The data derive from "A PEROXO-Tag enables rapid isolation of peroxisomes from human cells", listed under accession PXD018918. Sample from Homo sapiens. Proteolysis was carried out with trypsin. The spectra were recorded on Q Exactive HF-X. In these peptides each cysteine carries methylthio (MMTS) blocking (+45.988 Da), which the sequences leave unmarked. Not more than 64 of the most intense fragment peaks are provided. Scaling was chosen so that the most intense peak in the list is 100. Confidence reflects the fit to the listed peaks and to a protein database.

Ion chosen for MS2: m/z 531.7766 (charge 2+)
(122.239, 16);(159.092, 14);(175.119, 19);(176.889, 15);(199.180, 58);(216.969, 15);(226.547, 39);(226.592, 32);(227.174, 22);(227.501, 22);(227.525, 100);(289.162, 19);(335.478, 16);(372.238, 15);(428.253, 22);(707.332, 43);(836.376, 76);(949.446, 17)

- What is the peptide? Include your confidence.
  LLEGCLVGGR [almost certain, 99%]

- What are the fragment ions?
  y1 at 175.119, a2 at 199.180, b2 at 227.174, y3 at 289.162, y7 at 707.332, y8 at 836.376

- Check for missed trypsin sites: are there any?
  None.

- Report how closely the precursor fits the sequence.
  Calc. m/z 531.7754, error +2.3 ppm.

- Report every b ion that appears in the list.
  b2.

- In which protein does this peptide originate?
  NADH dehydrogenase [ubiquinone] flavoprotein 1, mitochondrial (NDUFV1, P49821), residues 138 to 147.